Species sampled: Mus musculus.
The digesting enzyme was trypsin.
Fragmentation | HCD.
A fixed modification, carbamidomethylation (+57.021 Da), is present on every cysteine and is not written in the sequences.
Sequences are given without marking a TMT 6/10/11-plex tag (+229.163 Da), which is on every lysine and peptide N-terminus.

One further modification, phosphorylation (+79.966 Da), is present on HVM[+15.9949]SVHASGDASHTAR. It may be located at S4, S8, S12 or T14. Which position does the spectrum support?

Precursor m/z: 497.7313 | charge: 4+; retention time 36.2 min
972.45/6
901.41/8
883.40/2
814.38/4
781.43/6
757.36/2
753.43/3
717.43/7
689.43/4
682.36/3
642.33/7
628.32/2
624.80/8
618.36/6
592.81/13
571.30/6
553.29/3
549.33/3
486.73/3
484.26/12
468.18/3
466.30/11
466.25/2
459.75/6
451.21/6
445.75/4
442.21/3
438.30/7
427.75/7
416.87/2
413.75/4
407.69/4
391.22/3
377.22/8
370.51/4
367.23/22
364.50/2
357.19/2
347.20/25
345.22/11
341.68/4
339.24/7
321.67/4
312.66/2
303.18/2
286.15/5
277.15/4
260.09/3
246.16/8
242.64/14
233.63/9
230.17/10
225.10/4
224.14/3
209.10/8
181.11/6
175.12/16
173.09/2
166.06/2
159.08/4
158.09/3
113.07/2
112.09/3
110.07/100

Site: S4. Peptide: HVM[+15.9949]S[+79.9663]VHASGDASHTAR. The fragment evidence, y9^2 at 451.21, y9 at 901.41 and y10 at 972.45, agrees with S4 but not with S8. What is seen for y5 at 571.30, y6 at 642.33 and y9 at 901.41 fits S4 and does not fit S12. Placement on S4 fits y4^2 at 242.64, y3 at 347.20 and y4 at 484.26; placement on T14 does not.

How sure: 99%
Peak labels:
ion	m/z
imm. H	110.07
imm. R-NH3	112.09
y1-NH3	158.09
internal AS	159.08
internal TA	173.09
y1	175.12
internal HA-CO	181.11
internal HA	209.10
internal SH	225.10
cleaved tag	230.17
y4-H2O^2	233.63
y4^2	242.64
y2	246.16
internal SGD	260.09
y5-H2O^2	277.15
y5^2	286.15
y6-H2O^2	312.66
y6^2	321.67
a1	339.24
b4-H3PO4^2	341.68
y3	347.20
b1	367.23
y11^3	370.51
b5-H3PO4^2	391.22
y8^2	407.69
a2	438.30
y9-H2O^2	442.21
y9^2	451.21
b6-H3PO4^2	459.75
y4-H2O	466.25
b2	466.30
y4	484.26
y10^2	486.73
b3-CH4SO	549.33
y5-H2O	553.29
y5	571.30
b10-H3PO4^2	624.80
y6	642.33
b4-H3PO4	682.36
y7	757.36
b5-H3PO4	781.43
y8	814.38
y9-H2O	883.40
y9	901.41
y10	972.45